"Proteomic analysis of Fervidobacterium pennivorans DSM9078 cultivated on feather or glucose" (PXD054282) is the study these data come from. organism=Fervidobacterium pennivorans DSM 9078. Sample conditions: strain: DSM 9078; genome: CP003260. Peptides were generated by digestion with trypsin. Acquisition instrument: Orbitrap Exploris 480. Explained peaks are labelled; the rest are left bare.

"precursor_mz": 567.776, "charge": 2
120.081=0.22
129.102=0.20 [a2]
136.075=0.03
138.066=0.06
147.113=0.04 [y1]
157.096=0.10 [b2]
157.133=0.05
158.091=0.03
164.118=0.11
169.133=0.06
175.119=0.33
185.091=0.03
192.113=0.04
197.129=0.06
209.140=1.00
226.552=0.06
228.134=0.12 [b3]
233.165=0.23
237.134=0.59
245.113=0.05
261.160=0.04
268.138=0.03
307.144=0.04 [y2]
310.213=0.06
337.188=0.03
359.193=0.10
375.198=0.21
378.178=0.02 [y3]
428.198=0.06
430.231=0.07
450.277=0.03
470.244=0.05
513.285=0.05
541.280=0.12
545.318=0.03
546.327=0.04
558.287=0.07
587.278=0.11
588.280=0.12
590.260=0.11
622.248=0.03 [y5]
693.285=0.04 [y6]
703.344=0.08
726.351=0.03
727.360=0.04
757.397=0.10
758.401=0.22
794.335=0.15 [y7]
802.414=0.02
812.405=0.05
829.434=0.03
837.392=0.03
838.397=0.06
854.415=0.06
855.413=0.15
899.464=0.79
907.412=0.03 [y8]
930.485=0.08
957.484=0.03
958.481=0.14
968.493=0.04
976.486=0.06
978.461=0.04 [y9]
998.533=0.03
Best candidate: GVAITAN(+0.98)EAC(+57.02)K, 85%
PTMs: deamidation on N7 and carbamidomethylation on C10; Monoisotopic mass: 1133.5387 Da; Matched intensity: 12%; Backbone bonds with an ion: 8 of 10; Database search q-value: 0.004; Protein match: Glutamate dehydrogenase (Ferpe_1357, H9UD41); Position in protein: 201-211; Protein's organism: Fervidobacterium pennivorans; Residues whose order the peaks leave open: G1-V2, N7-E8